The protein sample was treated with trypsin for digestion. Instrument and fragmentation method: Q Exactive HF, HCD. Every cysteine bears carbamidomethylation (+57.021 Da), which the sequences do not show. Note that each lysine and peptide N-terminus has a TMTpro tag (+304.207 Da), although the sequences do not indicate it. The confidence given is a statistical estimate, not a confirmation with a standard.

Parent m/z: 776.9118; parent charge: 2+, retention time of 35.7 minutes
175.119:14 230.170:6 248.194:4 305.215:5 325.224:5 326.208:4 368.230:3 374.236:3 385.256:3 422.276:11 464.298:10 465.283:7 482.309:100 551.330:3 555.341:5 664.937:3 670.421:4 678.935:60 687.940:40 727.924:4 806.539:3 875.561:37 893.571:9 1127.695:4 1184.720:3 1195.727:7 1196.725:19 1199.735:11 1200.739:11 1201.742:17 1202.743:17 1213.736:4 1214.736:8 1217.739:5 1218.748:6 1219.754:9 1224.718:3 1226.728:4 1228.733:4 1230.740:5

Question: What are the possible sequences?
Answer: {"S[+79.9663]KS[+79.9663]PPLR": "99%"}

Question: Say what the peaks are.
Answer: {"y1": 175.119, "y3": 385.256, "y4": 482.309, "y3-NH3": 368.230, "y4-H2O": 464.298, "y4-NH3": 465.283, "y5-H3PO4": 551.330, "b2-H3PO4": 806.539, "p-H3PO4++": 727.924, "intact tag": 305.215}

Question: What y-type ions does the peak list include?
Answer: y1, y3 and y4.